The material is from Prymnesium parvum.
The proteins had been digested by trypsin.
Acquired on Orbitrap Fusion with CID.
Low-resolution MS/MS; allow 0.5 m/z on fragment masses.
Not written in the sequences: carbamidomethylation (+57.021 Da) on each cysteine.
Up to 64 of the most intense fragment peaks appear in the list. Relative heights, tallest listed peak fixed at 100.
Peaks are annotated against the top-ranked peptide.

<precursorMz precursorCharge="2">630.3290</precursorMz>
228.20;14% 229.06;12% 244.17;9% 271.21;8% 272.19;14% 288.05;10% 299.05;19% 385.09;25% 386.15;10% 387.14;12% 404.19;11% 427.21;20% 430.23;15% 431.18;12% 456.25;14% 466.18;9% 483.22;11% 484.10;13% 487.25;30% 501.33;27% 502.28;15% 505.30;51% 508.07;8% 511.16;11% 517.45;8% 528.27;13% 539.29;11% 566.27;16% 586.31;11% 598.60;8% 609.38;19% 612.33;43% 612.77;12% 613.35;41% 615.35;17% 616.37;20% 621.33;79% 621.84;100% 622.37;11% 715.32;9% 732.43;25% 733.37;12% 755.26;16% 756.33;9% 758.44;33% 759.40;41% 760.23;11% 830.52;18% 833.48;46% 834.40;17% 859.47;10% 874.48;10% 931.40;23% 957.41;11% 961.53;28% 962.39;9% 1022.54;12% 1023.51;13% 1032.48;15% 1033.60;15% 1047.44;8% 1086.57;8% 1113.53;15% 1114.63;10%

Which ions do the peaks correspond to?
404.19: y3 +EQK, 505.30: y4 +T, 732.43: y6 +VQ, 833.48: y7 +T, 961.53: y8 +Q, 1032.48: y9 +A, 566.27: y10²⁺ +V, 228.20: b3 +AGV, 299.05: b4 +A, 427.21: b5 +Q, 528.27: b6 +T, 1113.53: b11, 387.14: y3-NH3, 487.25: y4-H2O, 615.35: y5-H2O, 715.32: y6-NH3, 609.38: b7-H2O, 271.21: a4, 621.33: precursor-H2O²⁺, 733.37: y6+i, 834.40: y7+i, 962.39: y8+i, 1114.63: b11+i

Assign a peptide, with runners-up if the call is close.
AGVAQTVQTEQK
Est. probability: 99%

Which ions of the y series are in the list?
y3, y4, y6, y7, y8, y9 and y10.